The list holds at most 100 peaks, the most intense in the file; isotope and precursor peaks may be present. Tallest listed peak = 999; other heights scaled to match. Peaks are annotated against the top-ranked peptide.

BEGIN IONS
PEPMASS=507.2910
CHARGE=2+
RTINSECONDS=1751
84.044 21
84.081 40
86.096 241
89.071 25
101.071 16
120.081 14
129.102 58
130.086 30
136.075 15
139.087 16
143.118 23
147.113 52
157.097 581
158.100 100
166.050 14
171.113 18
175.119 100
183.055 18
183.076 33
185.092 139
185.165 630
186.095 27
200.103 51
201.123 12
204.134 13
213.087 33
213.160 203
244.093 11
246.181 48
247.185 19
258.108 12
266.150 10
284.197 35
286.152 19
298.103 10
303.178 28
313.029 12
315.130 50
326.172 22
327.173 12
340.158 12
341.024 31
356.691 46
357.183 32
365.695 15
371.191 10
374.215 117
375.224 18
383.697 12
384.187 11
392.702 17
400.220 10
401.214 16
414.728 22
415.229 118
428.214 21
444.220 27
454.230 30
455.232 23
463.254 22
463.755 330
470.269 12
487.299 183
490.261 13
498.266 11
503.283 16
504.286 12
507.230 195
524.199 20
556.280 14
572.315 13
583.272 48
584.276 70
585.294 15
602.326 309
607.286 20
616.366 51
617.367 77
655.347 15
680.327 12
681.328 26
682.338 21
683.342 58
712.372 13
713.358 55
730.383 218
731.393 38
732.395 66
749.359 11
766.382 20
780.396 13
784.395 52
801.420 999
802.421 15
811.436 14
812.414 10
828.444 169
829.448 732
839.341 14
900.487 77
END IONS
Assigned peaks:
- 84.04: Q-NH3 immonium
- 86.10: L/I immonium
- 101.07: Q immonium
- 143.12: int. VA-CO
- 171.11: int. VA
- 175.12: y1
- 185.17: a2
- 200.10: int. AQ
- 213.16: b2
- 244.09: int. QD
- 284.20: b3
- 286.15: y2-NH3
- 303.18: y2
- 315.13: int. AQD
- 356.69: y6-H2O^2
- 365.70: y6^2
- 374.22: y3
- 392.70: y7-NH3^2
- 401.21: y7^2
- 428.21: int. AQDI
- 470.27: y4-NH3
- 487.30: y4
- 585.29: y5-NH3
- 602.33: y5
- 712.37: y6-H2O
- 713.36: y6-NH3
- 730.38: y6
- 731.39: y6 isotope
- 784.40: y7-NH3
- 801.42: y7
- 802.42: y7 isotope
- 900.49: y8
Suggested sequence: LVAQDIAQR
Confidence: 0.99
Modifications: none; Elemental formula: C43H76N14O14; Calculated mass: 1012.5665 Da; Precursor error: +0.9 ppm

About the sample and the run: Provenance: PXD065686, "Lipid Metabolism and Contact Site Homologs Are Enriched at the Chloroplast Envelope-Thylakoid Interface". Species sampled: Lathyrus oleraceus. Experimental condition: material: chloroplast membrane fraction; extract: sucrose gradient membrane fraction, in-gel tryptic digest. Protein digestion was performed with trypsin. Instrument used: Orbitrap Eclipse.